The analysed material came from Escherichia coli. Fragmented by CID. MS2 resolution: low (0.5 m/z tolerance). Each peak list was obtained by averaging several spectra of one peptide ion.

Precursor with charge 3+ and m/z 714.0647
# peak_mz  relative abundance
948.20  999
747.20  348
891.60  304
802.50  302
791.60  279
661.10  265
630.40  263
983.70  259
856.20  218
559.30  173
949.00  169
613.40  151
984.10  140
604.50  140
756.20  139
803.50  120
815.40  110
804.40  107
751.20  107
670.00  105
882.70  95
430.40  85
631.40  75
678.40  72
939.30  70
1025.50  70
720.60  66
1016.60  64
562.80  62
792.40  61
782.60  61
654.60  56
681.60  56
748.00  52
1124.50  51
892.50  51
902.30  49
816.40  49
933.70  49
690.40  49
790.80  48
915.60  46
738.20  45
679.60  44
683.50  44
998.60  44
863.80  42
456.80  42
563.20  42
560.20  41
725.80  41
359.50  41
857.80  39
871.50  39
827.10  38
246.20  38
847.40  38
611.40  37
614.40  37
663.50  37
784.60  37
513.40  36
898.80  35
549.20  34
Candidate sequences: {"RLEGVEMPLVTLTAAEALAR": "99%"}
Mods: none | Elemental formula: C93H162N26O29S | Protein: Uncharacterized protein YhfG (yhfG, P0ADX5) | Protein positions: 26-45 | Organism: Escherichia coli | Order taken from the database: R1-E3, G4-M7, T13-A14, A19-R20
Annotation:
- 948.20: b18^2
- 747.20: b14-H2O^2
- 891.60: b17^2
- 802.50: y8
- 791.60: b15^2
- 661.10: b12-H2O^2
- 630.40: y6
- 983.70: b19^2 or y19-H2O^2
- 856.20: b16^2
- 559.30: y5
- 613.40: b11^2 or y6-NH3
- 604.50: b11-H2O^2
- 756.20: b14^2
- 803.50: y8+i
- 815.40: b7
- 670.00: b12^2
- 882.70: b17-H2O^2
- 430.40: y4
- 631.40: y6+i
- 1025.50: b9
- 1016.60: y10
- 562.80: b10^2
- 816.40: b7+i
- 915.60: y9
- 683.50: y7-H2O
- 998.60: y10-H2O
- 456.80: b8^2
- 560.20: y5+i
- 871.50: y17^2
- 246.20: y2
- 663.50: y13^2
- 513.40: b9^2